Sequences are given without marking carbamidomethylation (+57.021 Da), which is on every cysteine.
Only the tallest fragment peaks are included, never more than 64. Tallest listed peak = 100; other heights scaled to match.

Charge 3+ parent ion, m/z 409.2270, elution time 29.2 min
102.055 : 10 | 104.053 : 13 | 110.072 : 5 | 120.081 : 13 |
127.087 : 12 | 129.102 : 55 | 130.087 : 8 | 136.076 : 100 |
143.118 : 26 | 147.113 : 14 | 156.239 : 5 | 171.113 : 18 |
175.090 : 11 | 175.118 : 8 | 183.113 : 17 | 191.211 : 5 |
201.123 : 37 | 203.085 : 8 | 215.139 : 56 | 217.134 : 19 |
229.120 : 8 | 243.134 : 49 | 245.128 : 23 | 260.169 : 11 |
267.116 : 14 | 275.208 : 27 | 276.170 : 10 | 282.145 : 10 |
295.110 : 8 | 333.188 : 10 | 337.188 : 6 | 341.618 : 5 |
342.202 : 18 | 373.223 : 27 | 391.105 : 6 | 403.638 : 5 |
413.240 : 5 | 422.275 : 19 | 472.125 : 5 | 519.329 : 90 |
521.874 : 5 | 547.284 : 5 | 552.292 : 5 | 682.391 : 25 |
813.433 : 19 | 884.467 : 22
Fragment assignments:
ion	m/z
imm. E	102.06
imm. M	104.05
imm. F	120.08
y1-H2O	129.10
y1-NH3	130.09
imm. Y	136.08
VA-CO internal	143.12
y1	147.11
VA internal	171.11
AM-CO internal	175.09
EV-CO internal	201.12
AM internal	203.09
a2	215.14
PF-CO internal	217.13
EV internal	229.12
b2	243.13
PF internal	245.13
y4++	260.17
MY-CO internal	267.12
y2	275.21
FK internal	276.17
MY internal	295.11
y5-NH3++	333.19
b3	342.20
PFK internal	373.22
b4	413.24
y3	422.28
y4	519.33
y5	682.39
y6	813.43
y7	884.47
Call: LEVAMYPFKK
Conf.: secure, 99%
Molecular formula: C59H92N12O14S | Precursor mass error: +1.2 ppm | Explained intensity: 88% | Bond coverage: 8 of 9 | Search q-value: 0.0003 | Protein match: Selenoprotein N (SELENON, Q9NZV5) | Protein positions: 418-427 | Species: Homo sapiens | Observed mass: 1224.659 Da | Residues whose order the peaks leave open: L1-E2

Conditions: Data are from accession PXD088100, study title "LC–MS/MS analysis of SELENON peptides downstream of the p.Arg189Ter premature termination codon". Sample organism: Homo sapiens. Sample conditions: strain: HEK293; material: cultured cells; genotype: expressing wild-type SELENON (FLAG-tagged); treatment: sodium selenite; dose: 1 µM; extract: whole-cell lysate, gel-separated. Proteins were digested with trypsin. Run on Q Exactive, fragmented with HCD.